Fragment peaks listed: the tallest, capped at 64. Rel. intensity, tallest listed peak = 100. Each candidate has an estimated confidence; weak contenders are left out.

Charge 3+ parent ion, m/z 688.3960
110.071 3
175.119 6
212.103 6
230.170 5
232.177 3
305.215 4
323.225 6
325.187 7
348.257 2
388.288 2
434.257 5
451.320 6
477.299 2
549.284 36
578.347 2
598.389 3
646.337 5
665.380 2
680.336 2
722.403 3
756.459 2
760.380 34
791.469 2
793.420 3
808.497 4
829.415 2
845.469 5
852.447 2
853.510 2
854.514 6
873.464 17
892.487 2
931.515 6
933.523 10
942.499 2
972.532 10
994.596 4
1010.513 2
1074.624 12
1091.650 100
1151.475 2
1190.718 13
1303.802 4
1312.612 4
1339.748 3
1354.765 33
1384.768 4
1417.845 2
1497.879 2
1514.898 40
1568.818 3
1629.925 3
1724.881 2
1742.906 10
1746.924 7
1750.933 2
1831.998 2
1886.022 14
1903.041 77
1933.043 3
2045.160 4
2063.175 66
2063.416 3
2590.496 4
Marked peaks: 175.119 is y1 | 808.497 is y4 | 994.596 is y6 | 1091.650 is y7 | 1190.718 is y8 | 1303.802 is y9 | 1417.845 is y10 | 1514.898 is y11 | 1629.925 is y12 | 434.257 is b1 | 549.284 is b2 | 646.337 is b3 | 760.380 is b4 | 873.464 is b5 | 972.532 is b6 | 791.469 is y4-NH3 | 1074.624 is y7-NH3 | 1497.879 is y11-NH3 | 845.469 is a5 | 2063.175 is precursor | 212.103 is internal PN | 325.187 is internal PNL | 305.215 is cleaved tag
Proposed peptide: (+304.21)-EDPNLVPSVSNK(+304.21)R (99%)
Elemental formula: C77[13C]14H153N21[15N]4O28
Calculated mass: 2062.1668 Da
Intensity explained: 60%
Bond coverage: 9 of 12
From protein: Cytochrome c oxidase subunit 5B, mitochondrial (Cox5b, P12075)
Measured neutral mass: 2062.166 Da

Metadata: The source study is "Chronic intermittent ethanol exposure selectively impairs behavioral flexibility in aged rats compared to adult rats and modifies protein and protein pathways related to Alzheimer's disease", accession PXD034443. The material is from Rattus norvegicus. Conditions of this sample: material: hippocampus; time: aged (70 weeks old at start); tmt mix: ethanol gavage and water gavage rats; fraction: 2. Enzymatic digestion was performed using trypsin. Instrument: Q Exactive HF.